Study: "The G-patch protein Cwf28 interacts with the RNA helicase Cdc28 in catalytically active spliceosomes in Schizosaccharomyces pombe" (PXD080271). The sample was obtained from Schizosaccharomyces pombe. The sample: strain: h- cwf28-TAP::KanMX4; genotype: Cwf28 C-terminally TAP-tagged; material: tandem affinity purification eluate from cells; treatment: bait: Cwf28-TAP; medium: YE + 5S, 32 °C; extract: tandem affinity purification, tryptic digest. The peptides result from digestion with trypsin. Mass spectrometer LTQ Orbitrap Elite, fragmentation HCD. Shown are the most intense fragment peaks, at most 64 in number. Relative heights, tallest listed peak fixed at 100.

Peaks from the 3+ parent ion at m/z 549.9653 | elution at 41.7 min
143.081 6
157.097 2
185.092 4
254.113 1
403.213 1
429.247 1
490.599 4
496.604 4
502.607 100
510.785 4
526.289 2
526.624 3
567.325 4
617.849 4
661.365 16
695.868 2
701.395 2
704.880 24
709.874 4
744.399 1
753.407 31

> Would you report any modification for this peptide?
Modifications to report: none.

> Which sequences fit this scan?
AAPSSTLYRPGATLSR (confident)

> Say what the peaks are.
143.081 b2, 157.097 internal-PS-CO, 185.092 internal-PS, 429.247 y8^2, 502.607 y14^3, 510.785 y9^2, 526.289 y15^3, 526.624 y15^3 iso1, 567.325 y10^2, 617.849 y11^2, 661.365 y12^2, 701.395 y7, 704.880 y13^2, 744.399 y14-H2O^2, 753.407 y14^2